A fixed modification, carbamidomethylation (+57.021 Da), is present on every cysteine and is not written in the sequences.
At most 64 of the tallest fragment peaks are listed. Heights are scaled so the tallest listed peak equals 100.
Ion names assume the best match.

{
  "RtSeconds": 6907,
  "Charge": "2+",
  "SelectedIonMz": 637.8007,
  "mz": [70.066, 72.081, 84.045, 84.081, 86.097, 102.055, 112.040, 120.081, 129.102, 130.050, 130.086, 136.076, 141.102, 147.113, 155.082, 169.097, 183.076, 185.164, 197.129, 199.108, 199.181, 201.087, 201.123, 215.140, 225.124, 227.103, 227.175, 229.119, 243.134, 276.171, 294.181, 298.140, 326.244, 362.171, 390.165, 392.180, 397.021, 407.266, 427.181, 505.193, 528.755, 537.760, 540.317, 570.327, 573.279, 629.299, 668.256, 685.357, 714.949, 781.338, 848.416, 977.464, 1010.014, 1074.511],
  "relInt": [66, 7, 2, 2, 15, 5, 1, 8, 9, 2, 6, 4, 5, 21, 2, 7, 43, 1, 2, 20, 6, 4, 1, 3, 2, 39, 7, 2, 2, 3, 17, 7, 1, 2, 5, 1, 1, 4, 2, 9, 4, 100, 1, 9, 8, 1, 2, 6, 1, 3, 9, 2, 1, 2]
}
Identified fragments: 147.113 [y1 +K]; 294.181 [y2 +F]; 407.266 [y3 +L]; 570.327 [y4 +Y]; 685.357 [y5 +D]; 848.416 [y6 +Y]; 977.464 [y7 +E]; 1074.511 [y8 +P]; 537.760 [y8 2+]; 573.279 [y9 2+ +A]; 130.050 [b1 +[+42.0106]-S]; 201.087 [b2 +A]; 298.140 [b3 +P]; 427.181 [b4 +E]; 129.102 [y1-H2O]; 130.086 [y1-NH3]; 276.171 [y2-H2O]; 528.755 [y8-H2O 2+]; 183.076 [b2-H2O]; 102.055 [a1]; 141.102 [internal AP-CO]; 169.097 [internal AP]; 199.108 [internal PE-CO]; 227.103 [internal PE]; 390.165 [internal PEY]; 392.180 [internal DYL]; 505.193 [internal PEYD]; 668.256 [internal PEYDY]; 781.338 [internal PEYDYL]; 70.066 [imm P]; 84.045 [imm E-H2O]; 84.081 [imm K-NH3]; 86.097 [imm L/I]; 120.081 [imm F]; 136.076 [imm Y]
Likeliest peptide: [+42.0106]-SAPEYDYLFK
Confidence: very strong, 99%
Mods: acetylation on the N-terminus | Intensity explained: 91% | Bonds covered: 9 of 9 | Organism: Cryptococcus neoformans | Measured neutral mass: 1273.587 Da | Order not fixed by the main ion series: none

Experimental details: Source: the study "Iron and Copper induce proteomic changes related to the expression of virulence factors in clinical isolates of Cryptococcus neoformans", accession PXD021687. The sample analysed here came from Cryptococcus neoformans VNI. Proteins were cut into peptides with trypsin. Which instrument? Q Exactive HF.